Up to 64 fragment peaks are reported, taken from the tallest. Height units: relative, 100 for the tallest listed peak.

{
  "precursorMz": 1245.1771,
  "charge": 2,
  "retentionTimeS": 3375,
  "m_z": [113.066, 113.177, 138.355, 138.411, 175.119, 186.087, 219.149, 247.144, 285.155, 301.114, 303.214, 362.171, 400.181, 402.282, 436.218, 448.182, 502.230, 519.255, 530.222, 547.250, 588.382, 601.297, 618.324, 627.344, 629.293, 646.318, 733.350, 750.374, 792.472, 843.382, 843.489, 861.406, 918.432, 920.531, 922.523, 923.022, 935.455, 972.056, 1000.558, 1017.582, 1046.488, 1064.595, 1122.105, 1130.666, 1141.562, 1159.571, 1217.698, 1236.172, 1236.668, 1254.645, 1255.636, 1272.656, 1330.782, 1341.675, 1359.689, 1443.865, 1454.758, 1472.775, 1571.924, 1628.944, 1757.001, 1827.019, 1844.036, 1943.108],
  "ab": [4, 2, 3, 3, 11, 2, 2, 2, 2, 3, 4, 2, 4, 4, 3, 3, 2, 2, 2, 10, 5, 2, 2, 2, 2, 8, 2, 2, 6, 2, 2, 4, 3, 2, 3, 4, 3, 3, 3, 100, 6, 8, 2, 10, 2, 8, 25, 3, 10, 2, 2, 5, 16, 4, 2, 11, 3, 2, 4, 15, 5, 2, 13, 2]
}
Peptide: VFDGQVSQGQLLSIPQGFSVVKR, 99%
Molecular formula: C112H181N31O33
Calculated monoisotopic mass: 2488.3438 Da
Error: -1.7 ppm
Explained intensity: 93%
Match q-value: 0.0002
Fragment ions: 175.119: y1; 303.214: y2; 402.282: y3; 588.382: y5; 792.472: y7; 920.531: y8; 1017.582: y9; 1130.666: y10; 1217.698: y11; 1330.782: y12; 1443.865: y13; 1571.924: y14; 1628.944: y15; 1757.001: y16; 1844.036: y17; 922.523: y17^2+; 1943.108: y18; 972.056: y18^2+; 1064.595: y20^2+; 1122.105: y21^2+; 247.144: b2; 362.171: b3; 547.250: b5; 646.318: b6; 733.350: b7; 861.406: b8; 918.432: b9; 1046.488: b10; 1159.571: b11; 1272.656: b12; 1359.689: b13; 1472.775: b14; 1000.558: y9-NH3; 1827.019: y17-NH3; 530.222: b5-NH3; 629.293: b6-NH3; 1141.562: b11-H2O; 1254.645: b12-H2O; 1255.636: b12-NH3; 1341.675: b13-H2O; 1454.758: b14-H2O; 219.149: a2; 519.255: a5; 618.324: a6; 1236.172: prec-H2O^2+; 1236.668: prec-NH3^2+; 186.087: internal GQ; 285.155: internal GQV; 301.114: internal DGQ; 400.181: internal DGQV; 448.182: internal FDGQ; 923.022: y17^2+ 13C

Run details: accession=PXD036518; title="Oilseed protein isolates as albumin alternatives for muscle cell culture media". Sample details: organism: Brassica napus; material: rapeseed protein isolate; extract: alkaline extraction, acid precipitation, soluble at pH 7.2, ultrafiltration 3 kDa. The digesting enzyme was trypsin. Spectra were acquired by HCD fragmentation; the instrument was Orbitrap Exploris 480.